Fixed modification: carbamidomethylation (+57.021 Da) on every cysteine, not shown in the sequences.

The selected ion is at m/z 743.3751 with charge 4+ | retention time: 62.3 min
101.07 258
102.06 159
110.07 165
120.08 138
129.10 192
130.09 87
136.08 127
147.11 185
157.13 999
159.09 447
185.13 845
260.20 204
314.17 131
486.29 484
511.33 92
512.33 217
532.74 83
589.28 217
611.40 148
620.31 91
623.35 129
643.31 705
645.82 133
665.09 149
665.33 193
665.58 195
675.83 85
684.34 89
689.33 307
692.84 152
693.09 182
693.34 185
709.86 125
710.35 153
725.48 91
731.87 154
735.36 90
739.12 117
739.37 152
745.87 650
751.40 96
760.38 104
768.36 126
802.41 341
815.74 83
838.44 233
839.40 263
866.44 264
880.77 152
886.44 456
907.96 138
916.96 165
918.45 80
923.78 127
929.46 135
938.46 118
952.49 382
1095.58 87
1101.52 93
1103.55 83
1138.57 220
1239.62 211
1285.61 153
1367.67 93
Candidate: ALEPDHRVESEGGLIQTWNSQHPELK (very strong)
Modified residues: none
Precursor neutral mass: 2969.471 Da
Termini: one end was not made by the enzyme
Matched peaks: 157.13 = a2; 185.13 = b2; 745.87 = b14(2+); 486.29 = y4; 886.44 = y23(3+); 159.09 = imm(W); 952.49 = y8; 802.41 = b15(2+); 689.33 = b13(2+); 866.44 = b16(2+); 101.07 = imm(Q); 838.44 = y7; 1138.57 = y9; 1239.62 = y10; 260.20 = y2; 129.10 = y1-H2O; 147.11 = y1; 916.96 = b17(2+); 110.07 = imm(H); 102.06 = imm(E); 731.87 = y12-H2O(2+); 739.37 = precursor-NH3(4+) 13C; 907.96 = b17-H2O(2+); 929.46 = y24(3+); 314.17 = b3; 623.35 = y5; 739.12 = precursor-NH3(4+); 1367.67 = y11; 620.31 = y10(2+); 684.34 = y11(2+); 130.09 = y1-NH3; 675.83 = y11-NH3(2+)

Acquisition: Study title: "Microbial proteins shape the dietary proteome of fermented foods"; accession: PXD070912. Experimental condition: material: tempeh; extract: SDS lysate, S-Trap tryptic peptides. Protease used: trypsin. For these measurements the instrument was Orbitrap Exploris 480 and fragmentation was done by HCD.